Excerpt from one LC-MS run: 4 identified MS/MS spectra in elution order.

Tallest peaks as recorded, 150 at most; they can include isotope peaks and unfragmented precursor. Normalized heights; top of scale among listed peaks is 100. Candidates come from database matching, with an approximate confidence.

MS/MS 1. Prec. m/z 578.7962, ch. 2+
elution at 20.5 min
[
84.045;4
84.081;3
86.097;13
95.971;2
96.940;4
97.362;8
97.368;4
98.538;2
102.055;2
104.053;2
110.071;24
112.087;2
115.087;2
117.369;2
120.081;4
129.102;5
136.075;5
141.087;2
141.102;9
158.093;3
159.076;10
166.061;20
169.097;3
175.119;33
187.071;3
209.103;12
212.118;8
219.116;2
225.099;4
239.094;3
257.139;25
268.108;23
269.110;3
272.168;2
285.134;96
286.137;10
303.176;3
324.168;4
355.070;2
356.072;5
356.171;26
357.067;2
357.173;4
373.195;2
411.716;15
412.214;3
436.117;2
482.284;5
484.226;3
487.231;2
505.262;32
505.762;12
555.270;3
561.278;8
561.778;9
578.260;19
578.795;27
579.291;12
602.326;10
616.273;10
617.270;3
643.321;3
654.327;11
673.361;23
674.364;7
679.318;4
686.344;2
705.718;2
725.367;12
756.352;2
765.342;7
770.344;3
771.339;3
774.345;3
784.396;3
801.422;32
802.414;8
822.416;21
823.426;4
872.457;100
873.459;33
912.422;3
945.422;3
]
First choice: FHAQAGALADR
Probability: 0.99
Modifications: none; Formula: C50H77N17O15; Source protein: 6-phosphogluconate dehydrogenase, decarboxylating (Pden_2393, A1B4N7); Order not shown by the fragments: G6-D10
Assignments:
- 84.045: Q-NH3 immonium
- 86.097: L/I immonium
- 110.071: H immonium
- 112.087: R-NH3 immonium
- 120.081: F immonium
- 158.093: y1-NH3
- 159.076: int. AD-CO
- 175.119: y1
- 187.071: int. AD
- 209.103: int. HA
- 257.139: a2
- 285.134: b2
- 286.137: b2 isotope
- 356.171: b3
- 357.173: b3 isotope
- 484.226: b4
- 505.262: y10++
- 505.762: y10++ isotope
- 555.270: b5
- 578.795: p++
- 602.326: y6
- 673.361: y7
- 674.364: y7 isotope
- 784.396: y8-NH3
- 801.422: y8
- 872.457: y9
- 873.459: y9 isotope

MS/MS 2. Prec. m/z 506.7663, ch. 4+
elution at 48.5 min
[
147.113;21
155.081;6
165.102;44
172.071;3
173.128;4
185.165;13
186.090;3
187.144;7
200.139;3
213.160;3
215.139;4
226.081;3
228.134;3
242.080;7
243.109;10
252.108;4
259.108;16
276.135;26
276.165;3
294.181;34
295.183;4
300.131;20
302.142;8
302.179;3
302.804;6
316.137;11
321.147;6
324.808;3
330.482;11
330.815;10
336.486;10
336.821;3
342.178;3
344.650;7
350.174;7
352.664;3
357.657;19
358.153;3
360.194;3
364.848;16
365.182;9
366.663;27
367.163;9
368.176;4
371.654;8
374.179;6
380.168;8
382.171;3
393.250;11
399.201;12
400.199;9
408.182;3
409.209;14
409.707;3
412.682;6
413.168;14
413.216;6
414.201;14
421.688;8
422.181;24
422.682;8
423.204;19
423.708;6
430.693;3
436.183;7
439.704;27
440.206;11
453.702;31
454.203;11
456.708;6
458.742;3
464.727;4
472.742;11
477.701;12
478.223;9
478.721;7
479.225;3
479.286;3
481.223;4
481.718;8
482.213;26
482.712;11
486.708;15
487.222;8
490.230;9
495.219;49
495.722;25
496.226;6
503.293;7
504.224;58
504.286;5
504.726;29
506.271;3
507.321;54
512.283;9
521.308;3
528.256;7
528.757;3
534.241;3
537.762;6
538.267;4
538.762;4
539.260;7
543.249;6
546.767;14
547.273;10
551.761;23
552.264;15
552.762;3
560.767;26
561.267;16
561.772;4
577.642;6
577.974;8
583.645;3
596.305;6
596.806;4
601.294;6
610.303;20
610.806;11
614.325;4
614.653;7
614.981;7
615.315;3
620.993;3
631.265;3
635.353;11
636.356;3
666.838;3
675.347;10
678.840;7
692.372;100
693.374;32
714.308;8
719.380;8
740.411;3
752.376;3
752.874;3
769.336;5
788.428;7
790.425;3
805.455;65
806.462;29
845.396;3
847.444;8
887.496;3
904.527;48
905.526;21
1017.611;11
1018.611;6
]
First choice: FQGGHNAGHTLVIGNQVFK
Probability: 0.99
Modifications: none; Formula: C91H138N28O25; Source protein: Adenylosuccinate synthetase (purA, A1AZM1); Order not shown by the fragments: F1-Q2, G3-N6, A7-G8
Assignments:
- 147.113: y1
- 172.071: int. GN
- 185.165: int. LV-CO
- 187.144: int. TL-CO
- 200.139: int. QV-CO
- 213.160: int. LV
- 215.139: int. TL
- 228.134: int. QV
- 243.109: int. NQ
- 252.108: int. HN
- 259.108: b2-NH3
- 276.135: b2
- 294.181: y2
- 295.183: y2 isotope
- 300.131: int. GNQ
- 302.804: b9+++
- 321.147: b6++
- 336.486: b10+++
- 336.821: b10+++ isotope
- 342.178: int. NQV
- 374.179: b11+++
- 380.168: int. QGGH
- 393.250: y3
- 399.201: int. GNQV
- 413.216: int. IGNQ
- 453.702: b9++
- 454.203: b9++ isotope
- 495.219: b10-H2O++
- 495.722: b10-H2O++ isotope
- 496.226: b10-H2O++ 2nd isotope
- 504.224: b10++
- 504.286: y4-NH3
- 504.726: b10++ isotope
- 521.308: y4
- 551.761: b11-H2O++
- 552.264: b11-H2O++ isotope
- 552.762: b11-H2O++ 2nd isotope
- 560.767: b11++
- 561.267: b11++ isotope
- 561.772: b11++ 2nd isotope
- 583.645: y17+++
- 601.294: b12-H2O++
- 610.303: b12++
- 610.806: b12++ isotope
- 635.353: y5
- 636.356: y5 isotope
- 666.838: b13++
- 675.347: y6-NH3
- 692.372: y6
- 693.374: y6 isotope
- 740.411: y14-H2O++
- 752.376: b15++
- 752.874: b15++ isotope
- 769.336: b8
- 788.428: y7-NH3
- 805.455: y7
- 806.462: y7 isotope
- 887.496: y8-NH3
- 904.527: y8
- 905.526: y8 isotope
- 1017.611: y9
- 1018.611: y9 isotope

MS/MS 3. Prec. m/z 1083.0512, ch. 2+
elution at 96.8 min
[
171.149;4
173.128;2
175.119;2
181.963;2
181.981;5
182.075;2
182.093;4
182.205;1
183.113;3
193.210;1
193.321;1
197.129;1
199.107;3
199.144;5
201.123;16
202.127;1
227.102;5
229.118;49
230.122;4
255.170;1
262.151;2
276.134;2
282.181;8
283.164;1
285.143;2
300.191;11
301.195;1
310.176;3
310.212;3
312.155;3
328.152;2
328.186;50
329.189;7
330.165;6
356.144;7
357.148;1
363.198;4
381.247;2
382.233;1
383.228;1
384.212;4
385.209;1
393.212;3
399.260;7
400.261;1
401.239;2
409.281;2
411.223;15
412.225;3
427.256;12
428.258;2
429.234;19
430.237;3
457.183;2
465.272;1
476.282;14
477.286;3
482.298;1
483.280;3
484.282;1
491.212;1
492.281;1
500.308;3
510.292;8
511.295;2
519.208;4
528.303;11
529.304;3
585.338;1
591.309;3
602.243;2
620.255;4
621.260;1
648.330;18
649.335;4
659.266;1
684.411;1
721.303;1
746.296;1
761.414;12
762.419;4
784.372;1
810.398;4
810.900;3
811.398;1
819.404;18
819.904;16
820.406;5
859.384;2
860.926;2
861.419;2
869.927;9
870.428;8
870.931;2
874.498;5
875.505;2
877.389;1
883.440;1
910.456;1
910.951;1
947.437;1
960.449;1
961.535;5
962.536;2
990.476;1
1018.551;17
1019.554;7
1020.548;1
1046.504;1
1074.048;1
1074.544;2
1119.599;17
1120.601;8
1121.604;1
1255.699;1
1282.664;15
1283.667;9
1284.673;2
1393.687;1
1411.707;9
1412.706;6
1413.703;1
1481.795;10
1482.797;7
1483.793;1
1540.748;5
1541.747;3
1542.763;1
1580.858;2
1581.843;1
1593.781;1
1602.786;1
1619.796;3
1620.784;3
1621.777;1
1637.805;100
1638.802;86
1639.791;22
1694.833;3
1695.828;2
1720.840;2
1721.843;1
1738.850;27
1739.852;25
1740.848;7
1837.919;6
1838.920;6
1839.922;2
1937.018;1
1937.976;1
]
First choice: VEVVTPEEYTGSIIGDLTSR
Probability: 0.99
Modifications: none; Formula: C94H153N23O35; Source protein: Elongation factor G (fusA, A1B023); Order not shown by the fragments: V1-E2
Assignments:
- 171.149: int. VV-CO
- 175.119: y1
- 199.107: int. TP
- 199.144: int. VV
- 201.123: a2
- 202.127: a2 isotope
- 227.102: int. PE
- 229.118: b2
- 230.122: b2 isotope
- 262.151: y2
- 300.191: a3
- 301.195: a3 isotope
- 310.176: b3-H2O
- 312.155: int. DLT-H2O
- 328.152: int. TPE
- 328.186: b3
- 329.189: b3 isotope
- 330.165: int. DLT
- 356.144: int. PEE
- 357.148: int. PEE isotope
- 363.198: y3
- 399.260: a4
- 400.261: a4 isotope
- 427.256: b4
- 428.258: b4 isotope
- 429.234: int. EVVT
- 430.237: int. EVVT isotope
- 476.282: y4
- 477.286: y4 isotope
- 500.308: a5
- 510.292: b5-H2O
- 511.295: b5-H2O isotope
- 519.208: int. PEEY
- 528.303: b5
- 529.304: b5 isotope
- 591.309: y5
- 620.255: int. PEEYT
- 621.260: int. PEEYT isotope
- 648.330: y6
- 649.335: y6 isotope
- 761.414: y7
- 762.419: y7 isotope
- 810.398: y15-H2O++
- 810.900: y15-H2O++ isotope
- 811.398: y15-H2O++ 2nd isotope
- 819.404: y15++
- 819.904: y15++ isotope
- 820.406: y15++ 2nd isotope
- 860.926: y16-H2O++
- 869.927: y16++
- 870.428: y16++ isotope
- 870.931: y16++ 2nd isotope
- 874.498: y8
- 875.505: y8 isotope
- 883.440: b8
- 910.456: y17-H2O++
- 910.951: y17-NH3++
- 961.535: y9
- 962.536: y9 isotope
- 1018.551: y10
- 1019.554: y10 isotope
- 1020.548: y10 2nd isotope
- 1046.504: b9
- 1074.048: p-H2O++
- 1074.544: p-H2O++ isotope
- 1119.599: y11
- 1120.601: y11 isotope
- 1121.604: y11 2nd isotope
- 1282.664: y12
- 1283.667: y12 isotope
- 1284.673: y12 2nd isotope
- 1393.687: y13-H2O
- 1411.707: y13
- 1412.706: y13 isotope
- 1413.703: y13 2nd isotope
- 1540.748: y14
- 1541.747: y14 isotope
- 1542.763: y14 2nd isotope
- 1619.796: y15-H2O
- 1637.805: y15
- 1638.802: y15 isotope
- 1639.791: y15 2nd isotope
- 1720.840: y16-H2O
- 1721.843: y16-H2O isotope
- 1738.850: y16
- 1739.852: y16 isotope
- 1740.848: y16 2nd isotope
- 1837.919: y17
- 1838.920: y17 isotope
- 1839.922: y17 2nd isotope

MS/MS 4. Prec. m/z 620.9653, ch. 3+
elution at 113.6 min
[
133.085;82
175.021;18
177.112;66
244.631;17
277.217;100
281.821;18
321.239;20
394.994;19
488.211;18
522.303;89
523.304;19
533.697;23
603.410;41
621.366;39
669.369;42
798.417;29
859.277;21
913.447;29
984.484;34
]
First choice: MNELFEIADEFTVFR
Probability: 0.90
Modifications: none; Formula: C85H125N19O26S; Source protein: Ribose/galactose/methyl galactoside import ATP-binding protein (Pden_1683, A1B2N6); Order not shown by the fragments: M1-L4, F5-I7, T12-R15
Assignments:
- 488.211: b4
- 522.303: y4
- 523.304: y4 isotope
- 669.369: y5
- 798.417: y6
- 913.447: y7
- 984.484: y8

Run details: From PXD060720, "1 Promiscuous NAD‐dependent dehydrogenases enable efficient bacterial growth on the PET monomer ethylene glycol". Taxon: Paracoccus denitrificans SD1. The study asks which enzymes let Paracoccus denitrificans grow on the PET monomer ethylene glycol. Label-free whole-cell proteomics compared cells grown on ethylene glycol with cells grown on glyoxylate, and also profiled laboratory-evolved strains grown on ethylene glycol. Digestion protease: trypsin. Spectra were recorded on Orbitrap Exploris 480 using HCD fragmentation.